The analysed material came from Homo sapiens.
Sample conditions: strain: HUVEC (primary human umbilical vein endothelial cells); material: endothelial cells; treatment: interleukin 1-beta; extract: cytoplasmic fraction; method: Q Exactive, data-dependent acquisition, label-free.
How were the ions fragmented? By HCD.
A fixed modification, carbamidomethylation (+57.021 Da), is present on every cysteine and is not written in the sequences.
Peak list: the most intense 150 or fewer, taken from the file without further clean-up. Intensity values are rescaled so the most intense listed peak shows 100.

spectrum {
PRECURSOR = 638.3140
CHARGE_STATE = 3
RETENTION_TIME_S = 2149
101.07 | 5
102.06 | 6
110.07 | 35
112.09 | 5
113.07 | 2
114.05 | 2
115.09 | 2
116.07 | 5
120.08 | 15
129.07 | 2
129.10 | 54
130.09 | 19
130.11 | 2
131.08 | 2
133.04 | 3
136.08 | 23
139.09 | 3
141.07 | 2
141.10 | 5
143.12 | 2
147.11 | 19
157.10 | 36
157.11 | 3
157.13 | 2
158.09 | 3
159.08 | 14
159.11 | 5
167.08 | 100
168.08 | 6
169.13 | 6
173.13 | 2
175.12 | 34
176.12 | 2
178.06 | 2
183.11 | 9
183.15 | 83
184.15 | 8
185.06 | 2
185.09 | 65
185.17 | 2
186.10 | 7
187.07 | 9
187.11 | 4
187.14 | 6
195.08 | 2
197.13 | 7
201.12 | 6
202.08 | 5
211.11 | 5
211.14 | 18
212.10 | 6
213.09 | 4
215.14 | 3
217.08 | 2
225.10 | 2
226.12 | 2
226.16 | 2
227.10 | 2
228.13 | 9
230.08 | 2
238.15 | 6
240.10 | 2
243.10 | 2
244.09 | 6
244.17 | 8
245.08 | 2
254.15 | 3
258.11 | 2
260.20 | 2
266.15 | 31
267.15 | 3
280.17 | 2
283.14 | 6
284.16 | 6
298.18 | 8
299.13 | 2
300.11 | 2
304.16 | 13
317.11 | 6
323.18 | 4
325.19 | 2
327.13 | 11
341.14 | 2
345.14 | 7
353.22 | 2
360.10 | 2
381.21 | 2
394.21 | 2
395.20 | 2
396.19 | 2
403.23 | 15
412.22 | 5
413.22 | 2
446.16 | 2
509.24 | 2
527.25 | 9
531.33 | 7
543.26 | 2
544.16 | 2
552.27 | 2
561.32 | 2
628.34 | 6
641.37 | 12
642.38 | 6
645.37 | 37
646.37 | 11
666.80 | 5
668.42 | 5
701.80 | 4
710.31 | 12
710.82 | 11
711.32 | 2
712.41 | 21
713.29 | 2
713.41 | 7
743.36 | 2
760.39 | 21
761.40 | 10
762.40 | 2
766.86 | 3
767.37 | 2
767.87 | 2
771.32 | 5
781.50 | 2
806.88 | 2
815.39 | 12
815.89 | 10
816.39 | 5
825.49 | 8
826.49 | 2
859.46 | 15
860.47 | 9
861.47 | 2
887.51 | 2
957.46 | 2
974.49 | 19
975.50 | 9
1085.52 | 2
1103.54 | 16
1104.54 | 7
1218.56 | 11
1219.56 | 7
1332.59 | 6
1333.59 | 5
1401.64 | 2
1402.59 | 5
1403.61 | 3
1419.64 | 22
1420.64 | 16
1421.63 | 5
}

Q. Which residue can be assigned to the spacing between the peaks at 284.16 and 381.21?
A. Subtraction gives 97.05, which matches the residue mass of proline (P) (97.05).

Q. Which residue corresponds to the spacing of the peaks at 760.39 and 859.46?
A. Taking the difference yields 99.07, in agreement with valine (V), residue mass 99.07.

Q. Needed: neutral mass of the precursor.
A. Neutral mass = 3 × (m/z − 1.00728) = 1911.920 Da.

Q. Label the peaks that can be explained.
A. 175.12 [y1] | 304.16 [y2] | 403.23 [y3] | 531.33 [y4] | 645.37 [y5] | 323.18 [y5^2+] | 760.39 [y6] | 859.46 [y7] | 974.49 [y8] | 1103.54 [y9] | 552.27 [y9^2+] | 1218.56 [y10] | 1332.59 [y11] | 666.80 [y11^2+] | 1419.64 [y12] | 710.31 [y12^2+] | 766.86 [y13^2+] | 815.39 [y14^2+] | 185.09 [b2] | 284.16 [b3] | 381.21 [b4] | 157.11 [y1-H2O] | 158.09 [y1-NH3] | 628.34 [y5-NH3] | 743.36 [y6-NH3] | 957.46 [y8-NH3] | 1085.52 [y9-H2O] | 543.26 [y9-H2O^2+] | 1401.64 [y12-H2O] | 701.80 [y12-NH3^2+] | 806.88 [y14-NH3^2+] | 167.08 [b2-H2O] | 266.15 [b3-H2O] | 157.10 [a2] | 353.22 [a4] | 159.11 [internal SV-CO] | 169.13 [internal VP-CO] | 173.13 [internal IS-CO] | 183.11 [internal IS-H2O] | 183.15 [internal PI-CO] | 187.11 [internal SV] | 197.13 [internal VP] | 201.12 [internal IS] | 202.08 [internal SN] | 211.14 [internal PI] | 217.08 [internal DE-CO] | 230.08 [internal ND] | 245.08 [internal DE] | 280.17 [internal PIS-H2O] | 298.18 [internal PIS] | 317.11 [internal SND] | 360.10 [internal DED] | 412.22 [internal PISN] | 527.25 [internal PISND] | 102.06 [immonium E] | 112.09 [immonium R-NH3] | 168.08 [b2-H2O isotope] | 176.12 [y1 isotope] | 184.15 [internal PI-CO isotope] | 186.10 [b2 isotope] | 267.15 [b3-H2O isotope] | 646.37 [y5 isotope] | 710.82 [y12^2+ isotope] | 711.32 [y12^2+ 2nd isotope] | 761.40 [y6 isotope] | 762.40 [y6 2nd isotope] | 767.37 [y13^2+ isotope] | 767.87 [y13^2+ 2nd isotope] | 815.89 [y14^2+ isotope] | 816.39 [y14^2+ 2nd isotope] | 860.47 [y7 isotope] | 861.47 [y7 2nd isotope] | 975.50 [y8 isotope] | 1104.54 [y9 isotope] | 1219.56 [y10 isotope] | 1333.59 [y11 isotope] | 1420.64 [y12 isotope]

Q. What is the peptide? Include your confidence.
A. PSVPISNDEDVDNKVER [0.99]

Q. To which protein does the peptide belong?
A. Serine--tRNA ligase, cytoplasmic (SARS1, P49591), residues 141 to 157.

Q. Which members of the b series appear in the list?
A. b2, b3 and b4.

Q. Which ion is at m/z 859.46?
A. The peak at m/z 859.46 is assigned to y7, which represents the last 7 residues (VDNKVER), charge 1+.

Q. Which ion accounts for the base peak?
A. m/z 167.08 corresponds to b2-H2O, i.e. the first 2 residues (PS), charge 1+ after loss of water.